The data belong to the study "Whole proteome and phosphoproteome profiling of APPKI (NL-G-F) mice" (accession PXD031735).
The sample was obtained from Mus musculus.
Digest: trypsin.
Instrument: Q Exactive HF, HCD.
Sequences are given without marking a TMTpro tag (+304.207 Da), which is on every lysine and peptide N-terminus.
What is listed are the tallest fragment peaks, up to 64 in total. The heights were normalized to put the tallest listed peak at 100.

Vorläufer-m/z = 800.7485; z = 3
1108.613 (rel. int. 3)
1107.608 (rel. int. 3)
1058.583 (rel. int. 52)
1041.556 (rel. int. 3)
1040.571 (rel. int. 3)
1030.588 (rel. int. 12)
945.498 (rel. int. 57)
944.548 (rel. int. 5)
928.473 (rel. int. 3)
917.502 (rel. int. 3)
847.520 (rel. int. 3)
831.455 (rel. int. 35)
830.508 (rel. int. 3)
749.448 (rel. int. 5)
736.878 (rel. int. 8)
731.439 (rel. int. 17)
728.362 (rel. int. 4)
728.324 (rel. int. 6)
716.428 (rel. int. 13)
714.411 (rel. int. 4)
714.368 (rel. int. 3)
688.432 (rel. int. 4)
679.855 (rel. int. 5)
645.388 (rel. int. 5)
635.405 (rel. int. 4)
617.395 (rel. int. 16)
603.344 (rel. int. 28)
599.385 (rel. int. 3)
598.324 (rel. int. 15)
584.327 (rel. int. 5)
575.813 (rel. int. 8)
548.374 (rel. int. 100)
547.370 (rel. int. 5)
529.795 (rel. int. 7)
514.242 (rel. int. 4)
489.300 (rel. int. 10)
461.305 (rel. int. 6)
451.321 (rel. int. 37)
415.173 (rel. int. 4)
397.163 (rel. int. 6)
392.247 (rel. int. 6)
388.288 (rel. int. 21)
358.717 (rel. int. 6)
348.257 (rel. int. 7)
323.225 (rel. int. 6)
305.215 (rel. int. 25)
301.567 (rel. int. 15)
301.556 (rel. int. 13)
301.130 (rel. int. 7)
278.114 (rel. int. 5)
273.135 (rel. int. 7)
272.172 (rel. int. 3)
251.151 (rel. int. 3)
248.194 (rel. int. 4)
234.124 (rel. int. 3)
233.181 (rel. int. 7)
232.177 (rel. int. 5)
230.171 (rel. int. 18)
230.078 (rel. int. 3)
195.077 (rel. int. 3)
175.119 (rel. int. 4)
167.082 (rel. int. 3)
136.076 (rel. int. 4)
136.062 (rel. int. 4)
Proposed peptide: PSNLDNLHYNVNS(+79.97)PK
Match confidence: secure, 99%
Could also be: none
Theoretical neutral mass: 2399.2132 Da
Mass error: +4.4 ppm
Intensity explained: 72%
Cleavages seen: 11 of 14
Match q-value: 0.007
Neutral mass: 2399.224 Da
Stretches of unproven order: P1-S2, V11-S13
Fragment annotation:
y1 +K: 451.321
y2 +P: 548.374
b2 +PS: 489.300
b3 +N: 603.344
b4 +L: 716.428
b5 +D: 831.455
b6 +N: 945.498
b7 +L: 1058.583
b8^2+ +H: 598.324
b9^2+ +Y: 679.855
b10^2+ +N: 736.878
y3-98: 617.395
y4-98: 731.439
y5-98: 830.508
y6-98: 944.548
y7-98: 1107.608
b7-18: 1040.571
b7-17: 1041.556
a2: 461.305
a4: 688.432
a6: 917.502
a7: 1030.588
int(DN): 230.078
int(LH): 251.151
int(HY-28): 273.135
int(YN): 278.114
int(HY): 301.130
int(HYN): 415.173
int(HYNV): 514.242
immonium Y: 136.076
tag ion: 305.215
y7-98 iso1: 1108.613